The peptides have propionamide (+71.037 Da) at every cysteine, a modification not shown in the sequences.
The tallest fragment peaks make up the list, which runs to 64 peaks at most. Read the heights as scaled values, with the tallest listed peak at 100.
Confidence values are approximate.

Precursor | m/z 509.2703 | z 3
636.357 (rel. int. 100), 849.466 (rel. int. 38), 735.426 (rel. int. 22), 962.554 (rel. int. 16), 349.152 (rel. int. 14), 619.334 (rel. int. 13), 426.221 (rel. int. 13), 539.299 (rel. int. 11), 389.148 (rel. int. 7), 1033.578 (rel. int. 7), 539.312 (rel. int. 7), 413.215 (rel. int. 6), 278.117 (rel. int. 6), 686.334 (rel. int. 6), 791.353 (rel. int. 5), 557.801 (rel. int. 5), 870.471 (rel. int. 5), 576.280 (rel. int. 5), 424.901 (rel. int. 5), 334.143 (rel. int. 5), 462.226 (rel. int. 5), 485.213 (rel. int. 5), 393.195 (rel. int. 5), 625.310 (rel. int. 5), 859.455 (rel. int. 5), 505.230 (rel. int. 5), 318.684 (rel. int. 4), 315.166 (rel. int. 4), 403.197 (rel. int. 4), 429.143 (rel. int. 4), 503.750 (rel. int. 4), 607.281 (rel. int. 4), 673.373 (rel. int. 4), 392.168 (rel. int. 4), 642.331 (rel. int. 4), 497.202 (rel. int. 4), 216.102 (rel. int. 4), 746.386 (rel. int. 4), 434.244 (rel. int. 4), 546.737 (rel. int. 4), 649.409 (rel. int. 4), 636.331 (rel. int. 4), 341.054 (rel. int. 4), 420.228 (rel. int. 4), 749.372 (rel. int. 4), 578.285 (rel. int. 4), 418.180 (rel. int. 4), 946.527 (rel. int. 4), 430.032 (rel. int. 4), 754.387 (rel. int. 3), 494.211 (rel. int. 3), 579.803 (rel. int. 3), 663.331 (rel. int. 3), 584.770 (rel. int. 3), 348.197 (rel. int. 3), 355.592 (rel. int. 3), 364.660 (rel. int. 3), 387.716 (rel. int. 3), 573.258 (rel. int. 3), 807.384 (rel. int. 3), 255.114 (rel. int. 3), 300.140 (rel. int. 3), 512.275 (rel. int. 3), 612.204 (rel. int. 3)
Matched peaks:
ion	m/z
b2	216.102
y5^2	318.684
int YNA	349.152
int NALN	413.215
y3	426.221
y4	539.299
y5-NH3	619.334
y5	636.357
y6	735.426
b7	791.353
y7	849.466
y8	962.554
y9	1033.578
Ranked matches: {"SQYNALNVPLHNR": "99%"}
Matched intensity: 55%
Cleavages seen: 8 of 12
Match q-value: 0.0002
Protein's organism: Homo sapiens
Termini: one end was not made by the enzyme

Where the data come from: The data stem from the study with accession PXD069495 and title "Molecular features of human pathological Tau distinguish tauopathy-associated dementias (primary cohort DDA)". Origin (species): Homo sapiens. Experimental condition: material: cerebral cortex; clinical group: Alzheimer disease; extract: sarkosyl-insoluble fraction. Cleaved with trypsin. MS used: timsTOF Pro.